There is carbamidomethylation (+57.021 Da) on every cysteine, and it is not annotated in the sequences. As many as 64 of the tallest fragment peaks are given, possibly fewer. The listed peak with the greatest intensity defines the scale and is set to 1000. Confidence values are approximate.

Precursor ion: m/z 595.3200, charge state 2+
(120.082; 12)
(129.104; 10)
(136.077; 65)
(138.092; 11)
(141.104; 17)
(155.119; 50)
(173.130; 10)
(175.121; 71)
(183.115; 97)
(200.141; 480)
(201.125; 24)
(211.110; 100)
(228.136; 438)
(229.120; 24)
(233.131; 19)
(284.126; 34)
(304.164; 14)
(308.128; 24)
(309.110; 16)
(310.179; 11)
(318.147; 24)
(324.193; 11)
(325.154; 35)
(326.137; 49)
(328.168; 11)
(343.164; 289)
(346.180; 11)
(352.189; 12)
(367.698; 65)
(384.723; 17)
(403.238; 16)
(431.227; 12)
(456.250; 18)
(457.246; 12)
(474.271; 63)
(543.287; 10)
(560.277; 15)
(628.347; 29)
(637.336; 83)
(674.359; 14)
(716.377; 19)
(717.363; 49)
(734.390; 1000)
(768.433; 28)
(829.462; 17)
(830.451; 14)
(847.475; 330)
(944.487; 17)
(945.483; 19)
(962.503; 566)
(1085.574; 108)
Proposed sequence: NLDLPYGLER - high
Modifications: none
Matched intensity: 87%
Cleavages seen: 7 of 9
Protein match: Peptidyl-prolyl cis-trans isomerase FKBP4 (FKBP4, Q02790)
Location: 197-206
Taxon: Homo sapiens
Order not shown by the fragments: N1-L2, G7-L8
Fragment ions:
| m/z | ion |
|---|---|
| 734.390 | y6 |
| 962.503 | y8 |
| 200.141 | a2 |
| 228.136 | b2 |
| 847.475 | y7 |
| 343.164 | b3 |
| 211.110 | b2-17 |
| 637.336 | y5 |
| 175.121 | y1 |
| 367.698 | y6(2+) |
| 136.077 | imm. Y |
| 474.271 | y4 |
| 717.363 | y6-17 |
| 326.137 | b3-17 |
| 325.154 | b3-18 |
| 201.125 | int. LD-28 |
| 318.147 | int. PYG |
| 229.120 | int. LD |
| 716.377 | y6-18 |
| 945.483 | y8-17 |
| 456.250 | b4 |
| 944.487 | y8-18 |
| 829.462 | y7-18 |
| 560.277 | int. PYGLE |
| 830.451 | y7-17 |
| 304.164 | y2 |
| 457.246 | y4-17 |

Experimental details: Sample species: Homo sapiens. How were the ions fragmented? By HCD.